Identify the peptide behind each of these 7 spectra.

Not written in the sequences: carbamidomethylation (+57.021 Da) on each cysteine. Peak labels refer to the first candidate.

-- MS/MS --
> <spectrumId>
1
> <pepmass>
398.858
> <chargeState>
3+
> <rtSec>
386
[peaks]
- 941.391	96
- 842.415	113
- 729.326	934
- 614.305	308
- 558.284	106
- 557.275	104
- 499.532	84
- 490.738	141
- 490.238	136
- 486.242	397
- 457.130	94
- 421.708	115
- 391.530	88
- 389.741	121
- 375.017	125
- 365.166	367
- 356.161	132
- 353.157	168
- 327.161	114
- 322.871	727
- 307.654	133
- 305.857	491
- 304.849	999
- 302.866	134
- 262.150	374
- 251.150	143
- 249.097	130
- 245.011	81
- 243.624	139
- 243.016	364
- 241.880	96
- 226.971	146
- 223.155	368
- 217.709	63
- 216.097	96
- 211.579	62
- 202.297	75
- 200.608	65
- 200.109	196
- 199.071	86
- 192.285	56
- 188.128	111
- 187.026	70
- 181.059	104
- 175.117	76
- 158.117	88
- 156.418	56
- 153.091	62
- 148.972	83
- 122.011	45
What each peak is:
175.117: y1
262.150: y2
200.109: y3²⁺
486.242: y4
243.624: y4²⁺
557.275: y5
614.305: y6
307.654: y6²⁺
729.326: y7
365.166: y7²⁺
842.415: y8
421.708: y8²⁺
490.238: y9²⁺
327.161: y9³⁺
216.097: b2
353.157: b3
356.161: y7-H2O²⁺
199.071: b2-NH3
223.155: HI-CO internal
251.150: HI internal
200.608: y3²⁺ M+1
490.738: y9²⁺ M+1
Top candidate: SQHIN[Deamidated]GASHSR, probability 0.99
Theoretical neutral mass: 1193.5537 Da
Bond coverage: 9 of 10
Precursor neutral mass: 1193.552 Da
Order taken from the database: S1-Q2

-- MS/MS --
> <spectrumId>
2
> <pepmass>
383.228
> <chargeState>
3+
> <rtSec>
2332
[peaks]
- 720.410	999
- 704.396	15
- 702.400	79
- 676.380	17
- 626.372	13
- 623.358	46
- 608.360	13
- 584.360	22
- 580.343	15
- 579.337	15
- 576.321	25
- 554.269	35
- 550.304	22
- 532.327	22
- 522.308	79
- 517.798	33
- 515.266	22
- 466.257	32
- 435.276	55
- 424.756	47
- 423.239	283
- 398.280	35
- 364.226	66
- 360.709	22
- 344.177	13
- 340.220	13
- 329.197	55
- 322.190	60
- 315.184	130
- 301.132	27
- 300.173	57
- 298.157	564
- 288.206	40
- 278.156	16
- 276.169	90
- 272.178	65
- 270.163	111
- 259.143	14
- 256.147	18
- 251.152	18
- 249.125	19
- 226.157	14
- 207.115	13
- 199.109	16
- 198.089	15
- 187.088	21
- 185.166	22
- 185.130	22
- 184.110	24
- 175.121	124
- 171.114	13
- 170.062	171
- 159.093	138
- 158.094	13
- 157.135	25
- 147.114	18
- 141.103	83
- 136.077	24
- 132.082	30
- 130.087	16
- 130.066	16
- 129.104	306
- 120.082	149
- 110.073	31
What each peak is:
175.121: y1
276.169: y2
423.239: y3
522.308: y4
623.358: y5
720.410: y6
360.709: y6²⁺
424.756: y7²⁺
517.798: y8²⁺
300.173: b2
626.372: b5
158.094: y1-NH3
259.143: y2-NH3
702.400: y6-H2O
608.360: b5-H2O
272.178: a2
171.114: PT-CO internal
199.109: PT internal
226.157: KP internal
249.125: FT internal
315.184: WK internal
120.082: imm. F
159.093: imm. W
Top candidate: IWKPTVFTR, probability 0.99
Theoretical neutral mass: 1146.6550 Da
Bond coverage: 8 of 8
Precursor neutral mass: 1146.662 Da
Order taken from the database: none

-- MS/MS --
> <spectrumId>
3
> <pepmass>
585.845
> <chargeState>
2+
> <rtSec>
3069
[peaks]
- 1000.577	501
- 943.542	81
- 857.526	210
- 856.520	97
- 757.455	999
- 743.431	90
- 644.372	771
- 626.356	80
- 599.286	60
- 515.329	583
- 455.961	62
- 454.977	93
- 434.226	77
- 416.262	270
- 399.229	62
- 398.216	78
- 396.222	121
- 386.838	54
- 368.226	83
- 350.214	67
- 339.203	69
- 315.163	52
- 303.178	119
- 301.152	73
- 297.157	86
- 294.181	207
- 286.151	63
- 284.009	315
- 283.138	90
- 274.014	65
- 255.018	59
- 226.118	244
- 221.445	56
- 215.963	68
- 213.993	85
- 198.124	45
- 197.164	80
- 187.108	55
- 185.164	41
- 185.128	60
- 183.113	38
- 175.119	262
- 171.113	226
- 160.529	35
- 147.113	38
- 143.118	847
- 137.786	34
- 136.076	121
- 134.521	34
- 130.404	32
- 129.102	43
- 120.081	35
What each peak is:
175.119: y1
303.178: y2
416.262: y3
515.329: y4
644.372: y5
757.455: y6
856.520: y7
1000.577: y9
171.113: b2
315.163: b4
286.151: y2-NH3
399.229: y3-NH3
626.356: y5-H2O
297.157: b4-H2O
396.222: b5-H2O
143.118: a2
187.108: SV internal
Top candidate: GIGSVIEVLQR, probability 0.99
Theoretical neutral mass: 1169.6768 Da
Bond coverage: 8 of 10
Precursor neutral mass: 1169.675 Da
Order taken from the database: G1-I2, G3-S4

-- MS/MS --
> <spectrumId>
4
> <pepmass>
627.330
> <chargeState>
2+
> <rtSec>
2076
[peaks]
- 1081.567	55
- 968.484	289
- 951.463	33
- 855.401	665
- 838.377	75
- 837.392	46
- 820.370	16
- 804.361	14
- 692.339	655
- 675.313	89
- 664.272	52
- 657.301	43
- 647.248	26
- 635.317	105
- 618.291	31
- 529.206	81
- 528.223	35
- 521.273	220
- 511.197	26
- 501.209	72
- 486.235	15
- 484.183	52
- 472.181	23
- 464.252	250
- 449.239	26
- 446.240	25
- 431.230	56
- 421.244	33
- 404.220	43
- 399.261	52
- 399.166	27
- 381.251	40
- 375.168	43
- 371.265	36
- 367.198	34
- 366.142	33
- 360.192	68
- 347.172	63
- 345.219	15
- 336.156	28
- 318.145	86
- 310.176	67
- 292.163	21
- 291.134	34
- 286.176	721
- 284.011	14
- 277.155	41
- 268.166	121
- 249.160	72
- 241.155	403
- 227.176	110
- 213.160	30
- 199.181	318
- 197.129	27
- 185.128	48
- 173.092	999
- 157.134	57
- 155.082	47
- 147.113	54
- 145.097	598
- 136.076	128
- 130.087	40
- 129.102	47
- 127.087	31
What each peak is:
147.113: y1
310.176: y2
367.198: y3
464.252: y4
521.273: y5
635.317: y6
692.339: y7
855.401: y8
968.484: y9
1081.567: y10
173.092: b2
286.176: b3
399.261: b4
129.102: y1-H2O
130.087: y1-NH3
292.163: y2-H2O
446.240: y4-H2O
618.291: y6-NH3
675.313: y7-NH3
838.377: y8-NH3
951.463: y9-NH3
155.082: b2-H2O
268.166: b3-H2O
381.251: b4-H2O
145.097: a2
371.265: a4
157.134: AI-CO internal
185.128: AI internal
199.181: IL-CO internal
227.176: IL internal
249.160: LY-CO internal
277.155: LY internal
318.145: PGY internal
375.168: GPGY internal
136.076: imm. Y
Top candidate: TAILYGNGPGYK, probability 0.99
Theoretical neutral mass: 1252.6452 Da
Bond coverage: 10 of 11
Precursor neutral mass: 1252.645 Da
Order taken from the database: T1-A2

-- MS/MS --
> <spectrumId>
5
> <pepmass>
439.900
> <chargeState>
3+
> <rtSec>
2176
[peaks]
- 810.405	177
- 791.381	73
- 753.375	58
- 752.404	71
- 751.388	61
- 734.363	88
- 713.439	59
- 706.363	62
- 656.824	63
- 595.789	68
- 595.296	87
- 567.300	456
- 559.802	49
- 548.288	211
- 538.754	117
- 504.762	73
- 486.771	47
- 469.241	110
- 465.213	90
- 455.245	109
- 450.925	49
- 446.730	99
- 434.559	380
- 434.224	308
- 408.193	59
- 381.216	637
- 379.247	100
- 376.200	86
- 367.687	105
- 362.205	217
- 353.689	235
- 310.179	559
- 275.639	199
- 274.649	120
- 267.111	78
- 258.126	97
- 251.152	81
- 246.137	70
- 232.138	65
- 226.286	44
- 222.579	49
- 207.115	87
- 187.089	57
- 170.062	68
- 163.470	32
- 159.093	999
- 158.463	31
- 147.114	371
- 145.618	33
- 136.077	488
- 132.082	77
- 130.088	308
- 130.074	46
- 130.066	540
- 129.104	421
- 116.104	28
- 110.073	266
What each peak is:
147.114: y1
310.179: y2
381.216: y3
567.300: y4
753.375: y5
810.405: y6
538.754: y8²⁺
595.296: y9²⁺
379.247: b3
751.388: b6
376.200: b6²⁺
469.241: b7²⁺
504.762: b8²⁺
129.104: y1-H2O
130.088: y1-NH3
275.639: y4-NH3²⁺
246.137: b4-NH3²⁺
548.288: b5-NH3
274.649: b5-NH3²⁺
734.363: b6-NH3
367.687: b6-NH3²⁺
434.224: p-NH3³⁺
251.152: IH internal
258.126: WA internal
267.111: HE internal
110.073: imm. H
136.077: imm. Y
159.093: imm. W
434.559: p-NH3³⁺ M+1
Top candidate: KIHEGWWAYK, probability 0.99
Theoretical neutral mass: 1316.6666 Da
Bond coverage: 9 of 9
Precursor neutral mass: 1316.678 Da
Order taken from the database: none

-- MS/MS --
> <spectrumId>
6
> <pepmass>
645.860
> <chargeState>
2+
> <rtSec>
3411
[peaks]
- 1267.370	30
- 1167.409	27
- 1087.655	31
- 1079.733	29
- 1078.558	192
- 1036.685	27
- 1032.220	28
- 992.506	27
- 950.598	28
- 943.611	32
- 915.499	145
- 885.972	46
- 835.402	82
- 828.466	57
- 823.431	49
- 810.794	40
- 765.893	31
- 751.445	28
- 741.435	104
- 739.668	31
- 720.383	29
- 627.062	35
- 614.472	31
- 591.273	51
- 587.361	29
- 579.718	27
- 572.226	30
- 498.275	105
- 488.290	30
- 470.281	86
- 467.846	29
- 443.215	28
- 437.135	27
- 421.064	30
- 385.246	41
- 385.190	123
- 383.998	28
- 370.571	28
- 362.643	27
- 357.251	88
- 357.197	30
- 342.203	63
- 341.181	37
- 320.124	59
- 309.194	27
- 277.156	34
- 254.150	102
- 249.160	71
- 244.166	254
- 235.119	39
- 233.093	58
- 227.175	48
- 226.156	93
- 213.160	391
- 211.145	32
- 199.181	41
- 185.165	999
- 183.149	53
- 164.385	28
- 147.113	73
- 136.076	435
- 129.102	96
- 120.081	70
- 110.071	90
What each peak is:
147.113: y1
244.166: y2
357.251: y3
488.290: y4
587.361: y5
741.435: y7
828.466: y8
915.499: y9
1078.558: y10
213.160: b2
129.102: y1-H2O
226.156: y2-H2O
470.281: y4-H2O
185.165: a2
183.149: LP-CO internal
211.145: LP internal
249.160: IY-CO internal
254.150: PGV internal
277.156: IY internal
341.181: SPGV internal
385.190: PGVM internal
498.275: PGVML internal
136.076: imm. Y
Top candidate: VIYSSPGVMLPK, probability 0.99
Theoretical neutral mass: 1289.7053 Da
Bond coverage: 9 of 11
Precursor neutral mass: 1289.705 Da
Order taken from the database: V1-I2, P6-G7

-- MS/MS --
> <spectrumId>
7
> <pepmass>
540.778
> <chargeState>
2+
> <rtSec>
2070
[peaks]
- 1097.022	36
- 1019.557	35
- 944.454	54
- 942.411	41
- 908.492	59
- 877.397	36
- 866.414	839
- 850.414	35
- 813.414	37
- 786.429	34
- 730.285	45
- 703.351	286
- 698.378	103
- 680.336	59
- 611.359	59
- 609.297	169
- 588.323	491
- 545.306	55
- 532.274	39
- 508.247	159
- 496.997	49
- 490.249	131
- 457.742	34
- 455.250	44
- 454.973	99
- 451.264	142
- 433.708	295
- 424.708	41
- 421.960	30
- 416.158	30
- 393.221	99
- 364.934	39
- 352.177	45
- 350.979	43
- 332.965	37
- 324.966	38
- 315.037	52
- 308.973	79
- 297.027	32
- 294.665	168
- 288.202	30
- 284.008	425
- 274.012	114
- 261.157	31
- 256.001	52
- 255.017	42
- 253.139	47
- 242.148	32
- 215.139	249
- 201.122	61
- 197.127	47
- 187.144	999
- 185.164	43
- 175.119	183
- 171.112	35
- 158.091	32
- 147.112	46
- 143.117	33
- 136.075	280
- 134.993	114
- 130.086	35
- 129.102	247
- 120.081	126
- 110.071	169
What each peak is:
175.119: y1
288.202: y2
451.264: y3
588.323: y4
294.665: y4²⁺
703.351: y5
352.177: y5²⁺
866.414: y6
433.708: y6²⁺
490.249: y7²⁺
215.139: b2
158.091: y1-NH3
197.127: b2-H2O
187.144: a2
416.158: YN[Deamidated]H internal
110.071: imm. H
136.075: imm. Y
Top candidate: TLYN[Deamidated]HYLR, probability 0.99
Theoretical neutral mass: 1079.5400 Da
Bond coverage: 7 of 7
Precursor neutral mass: 1079.541 Da
Order taken from the database: none

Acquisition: Source species: Homo sapiens. Acquired with HCD fragmentation.